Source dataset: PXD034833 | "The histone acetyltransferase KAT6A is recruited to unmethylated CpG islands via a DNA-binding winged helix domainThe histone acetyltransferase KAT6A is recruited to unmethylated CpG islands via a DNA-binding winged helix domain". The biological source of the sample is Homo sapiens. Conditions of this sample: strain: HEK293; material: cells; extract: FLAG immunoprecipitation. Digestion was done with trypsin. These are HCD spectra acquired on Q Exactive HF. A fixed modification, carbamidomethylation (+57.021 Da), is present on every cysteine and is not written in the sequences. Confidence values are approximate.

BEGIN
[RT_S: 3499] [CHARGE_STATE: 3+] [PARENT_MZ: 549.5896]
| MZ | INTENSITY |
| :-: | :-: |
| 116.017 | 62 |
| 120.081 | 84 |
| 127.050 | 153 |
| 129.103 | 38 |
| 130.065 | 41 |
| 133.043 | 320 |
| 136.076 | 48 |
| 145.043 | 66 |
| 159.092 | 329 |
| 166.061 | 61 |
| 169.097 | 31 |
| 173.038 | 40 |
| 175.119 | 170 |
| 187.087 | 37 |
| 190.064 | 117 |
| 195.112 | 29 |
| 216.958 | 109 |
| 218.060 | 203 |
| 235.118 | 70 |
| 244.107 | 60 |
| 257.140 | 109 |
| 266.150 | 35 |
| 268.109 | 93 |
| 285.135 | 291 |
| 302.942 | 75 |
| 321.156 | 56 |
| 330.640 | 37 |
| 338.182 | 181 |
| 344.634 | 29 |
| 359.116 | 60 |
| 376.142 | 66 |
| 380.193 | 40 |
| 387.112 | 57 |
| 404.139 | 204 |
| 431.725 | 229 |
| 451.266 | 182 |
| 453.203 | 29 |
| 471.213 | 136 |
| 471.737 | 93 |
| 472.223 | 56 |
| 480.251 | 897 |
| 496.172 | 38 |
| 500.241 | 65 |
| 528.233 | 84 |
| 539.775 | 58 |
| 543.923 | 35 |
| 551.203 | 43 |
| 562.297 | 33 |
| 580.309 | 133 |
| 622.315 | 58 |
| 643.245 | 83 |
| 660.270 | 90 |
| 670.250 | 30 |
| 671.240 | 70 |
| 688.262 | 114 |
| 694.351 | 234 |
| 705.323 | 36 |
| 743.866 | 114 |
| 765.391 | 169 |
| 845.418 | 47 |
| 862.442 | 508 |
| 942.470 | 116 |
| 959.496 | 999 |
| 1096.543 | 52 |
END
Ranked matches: {"CGWFHPPANEIYR": "99%"}
Formula: C76H103N21O19S | Monoisotopic mass: 1645.7460 Da | Cleavages seen: 12 of 12 | Measured neutral mass: 1645.747 Da
Peak assignments: immonium F at 120.08; a1 at 133.04; immonium Y at 136.08; immonium W at 159.09; internal PA at 169.10; y1 at 175.12; a2 at 190.06; internal PP at 195.11; b2 at 218.06; internal HP at 235.12; internal GW at 244.11; internal FH-28 at 257.14; internal PPA at 266.15; internal FH at 285.14; y2-17 at 321.16; y2 at 338.18; b5^2+ at 344.63; a3 at 376.14; internal PPAN at 380.19; b3 at 404.14; y7^2+ at 431.73; y3 at 451.27; internal WFH at 471.21; y8-17^2+ at 471.74; y8^2+ at 480.25; internal GWFH at 528.23; y9-18^2+ at 539.78; b4 at 551.20; y4-18 at 562.30; y4 at 580.31; y10^2+ at 622.32; a5 at 660.27; b5-18 at 670.25; b5 at 688.26; y5 at 694.35; y12^2+ at 743.87; y6 at 765.39; y7-17 at 845.42; y7 at 862.44; y8-17 at 942.47; y8 at 959.50